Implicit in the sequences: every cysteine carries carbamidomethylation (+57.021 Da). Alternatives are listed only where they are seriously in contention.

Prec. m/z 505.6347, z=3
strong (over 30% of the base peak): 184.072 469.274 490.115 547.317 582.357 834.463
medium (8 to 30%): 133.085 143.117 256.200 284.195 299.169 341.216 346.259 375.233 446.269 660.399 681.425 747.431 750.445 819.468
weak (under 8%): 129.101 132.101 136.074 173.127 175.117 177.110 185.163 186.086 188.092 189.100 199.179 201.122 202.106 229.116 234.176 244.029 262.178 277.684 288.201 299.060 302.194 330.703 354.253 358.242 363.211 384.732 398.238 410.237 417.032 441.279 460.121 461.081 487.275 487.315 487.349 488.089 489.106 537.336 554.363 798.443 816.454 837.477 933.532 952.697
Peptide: IGGINSLLSKQAVSK
How sure: 0.90
Alternatives: none found
Modified residues: none | Chemical formula: C66H119N19O21 | Precursor mass error: -0.3 ppm | Explained intensity: 24% | Bond coverage: 3 of 14 | From protein: Cilia- and flagella-associated protein 70 (CFAP70, Q5T0N1) | Location: 395-409 | Protein's organism: Homo sapiens | Precursor neutral mass: 1513.882 Da | Stretches of unproven order: I1-I4, N5-L8, K10-K15
Peak annotations: y1-H2O (129.101), a2 (143.117), QAV internal (299.169), y6++ (330.703), b4 (341.216), b11-H2O++ (547.317), y6 (660.399), y7 (747.431), b8-H2O (750.445), b9-H2O (837.477)

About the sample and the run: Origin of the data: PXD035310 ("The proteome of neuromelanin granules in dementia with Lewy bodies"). The sample was obtained from Homo sapiens. Cleavage enzyme: trypsin. The instrument was Orbitrap Fusion Lumos, and the fragmentation method was HCD.